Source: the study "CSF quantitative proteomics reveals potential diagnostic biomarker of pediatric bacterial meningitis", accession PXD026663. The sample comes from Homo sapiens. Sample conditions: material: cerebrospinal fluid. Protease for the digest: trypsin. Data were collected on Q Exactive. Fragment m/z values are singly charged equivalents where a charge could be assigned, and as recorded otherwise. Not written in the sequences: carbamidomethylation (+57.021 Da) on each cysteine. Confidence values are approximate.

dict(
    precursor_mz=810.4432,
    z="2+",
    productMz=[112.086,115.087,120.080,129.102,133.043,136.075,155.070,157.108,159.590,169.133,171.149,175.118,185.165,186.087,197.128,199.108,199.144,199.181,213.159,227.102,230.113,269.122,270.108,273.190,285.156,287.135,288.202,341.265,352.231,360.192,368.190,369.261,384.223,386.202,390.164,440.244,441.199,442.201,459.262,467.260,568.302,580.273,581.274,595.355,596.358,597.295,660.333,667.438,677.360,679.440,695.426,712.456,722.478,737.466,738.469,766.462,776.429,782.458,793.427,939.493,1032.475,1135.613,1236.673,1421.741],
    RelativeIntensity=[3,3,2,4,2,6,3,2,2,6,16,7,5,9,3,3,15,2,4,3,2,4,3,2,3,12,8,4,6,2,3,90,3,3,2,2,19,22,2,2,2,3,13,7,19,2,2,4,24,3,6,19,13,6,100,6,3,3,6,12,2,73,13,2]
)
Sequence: VVGQTPVYVPYEIR (near certain, 99%)
PTMs: none; Calculated mass: 1618.8719 Da; Error: -0.0 ppm; Intensity explained: 32%; Bonds covered: 8 of 13; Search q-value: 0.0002; Observed mass: 1618.872 Da; Specificity: one end was not made by the enzyme; Order not fixed by the main ion series: G3-Q4, P6-V7, P10-E12
Interpreted peaks:
175.118 y1+
288.202 y2+
677.360 y5+
776.429 y6+
939.493 y7+
1135.613 y9+
1421.741 y12+
199.144 b2+
384.223 b4+
157.108 y1-H2O+
660.333 y5-NH3+
467.260 b5-H2O+
171.149 a2+
269.122 int. GQT-H2O
285.156 int. VGQ
287.135 int. GQT
360.192 int. PVY
386.202 int. VGQT
390.164 int. PYE
459.262 int. PVYV
112.086 imm R-NH3
136.075 imm Y